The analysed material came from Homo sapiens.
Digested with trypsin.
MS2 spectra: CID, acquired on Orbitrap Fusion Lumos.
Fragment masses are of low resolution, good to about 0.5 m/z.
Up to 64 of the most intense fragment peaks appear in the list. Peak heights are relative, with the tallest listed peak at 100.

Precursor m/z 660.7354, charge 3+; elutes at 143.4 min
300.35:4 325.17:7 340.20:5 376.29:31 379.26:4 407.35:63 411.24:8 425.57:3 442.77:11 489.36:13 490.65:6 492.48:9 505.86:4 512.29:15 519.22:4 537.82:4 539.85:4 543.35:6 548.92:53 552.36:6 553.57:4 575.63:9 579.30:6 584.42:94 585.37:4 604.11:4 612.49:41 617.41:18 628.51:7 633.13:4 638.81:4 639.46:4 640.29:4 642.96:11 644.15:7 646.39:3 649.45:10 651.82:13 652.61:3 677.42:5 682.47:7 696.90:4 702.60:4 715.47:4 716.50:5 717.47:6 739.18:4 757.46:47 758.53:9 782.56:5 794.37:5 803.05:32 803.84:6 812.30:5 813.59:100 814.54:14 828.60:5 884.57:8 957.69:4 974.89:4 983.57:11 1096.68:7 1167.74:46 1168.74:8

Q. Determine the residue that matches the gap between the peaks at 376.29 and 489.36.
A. The residue mass of leucine or isoleucine (L/I) is 113.08, which matches the gap of 113.07.

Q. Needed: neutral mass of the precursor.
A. 1979.184 Da, found by subtracting 1.00728 from the m/z and multiplying the difference by 3.

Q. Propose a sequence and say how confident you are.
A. (+229.16)-AGNALTPELAPVQIK(+229.16), near certain, 99%

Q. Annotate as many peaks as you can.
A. 813.59 is y5, 584.42 is b10++, 407.35 is y5++, 548.92 is b9++, 757.46 is b6, 1167.74 is b10, 612.49 is y9++, 803.05 is b14++, 376.29 is y1, 617.41 is y3, 814.54 is y5 M+1, 489.36 is y2, 442.77 is y6++, 983.57 is b8, 492.48 is b8++, 758.53 is b6 M+1, 575.63 is b10-H2O++, 1168.74 is b10 M+1, 884.57 is y6, 682.47 is b12++, 1096.68 is b9, 543.35 is b4, 716.50 is y4, 340.20 is b2-H2O, 539.85 is b9-H2O++, 639.46 is b5-NH3

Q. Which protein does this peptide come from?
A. TCF3 fusion partner (TFPT, P0C1Z6), residues 202 to 216.

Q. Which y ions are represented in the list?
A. y1, y2, y3, y4, y5, y6 and y9.